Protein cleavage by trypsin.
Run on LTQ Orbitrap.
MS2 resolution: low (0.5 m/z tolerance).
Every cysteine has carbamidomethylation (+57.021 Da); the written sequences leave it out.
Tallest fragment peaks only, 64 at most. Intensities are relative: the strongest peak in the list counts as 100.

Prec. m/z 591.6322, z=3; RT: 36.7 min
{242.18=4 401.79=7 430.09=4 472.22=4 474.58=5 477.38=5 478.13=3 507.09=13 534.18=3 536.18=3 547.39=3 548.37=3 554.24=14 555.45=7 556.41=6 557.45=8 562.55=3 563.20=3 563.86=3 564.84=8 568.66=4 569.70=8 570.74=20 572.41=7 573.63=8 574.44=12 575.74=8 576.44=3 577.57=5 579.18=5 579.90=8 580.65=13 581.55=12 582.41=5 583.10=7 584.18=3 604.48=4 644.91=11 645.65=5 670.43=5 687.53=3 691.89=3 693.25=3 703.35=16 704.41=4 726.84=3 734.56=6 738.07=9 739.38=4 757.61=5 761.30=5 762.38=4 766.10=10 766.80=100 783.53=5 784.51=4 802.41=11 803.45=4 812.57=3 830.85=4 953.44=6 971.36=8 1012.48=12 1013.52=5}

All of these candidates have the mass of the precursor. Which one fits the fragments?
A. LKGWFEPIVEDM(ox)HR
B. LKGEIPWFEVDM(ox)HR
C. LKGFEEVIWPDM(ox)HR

Option A.

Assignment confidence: 99%
Fragment matches:
766.80  y12^2+
703.35  y5
554.24  y13^3+
507.09  y8^2+
1012.48  y8
574.44  y4
644.91  y10^2+
802.41  y6
738.07  y11^2+
971.36  b8
1013.52  y8 isotope
704.41  y5 isotope
803.45  y6 isotope
242.18  b2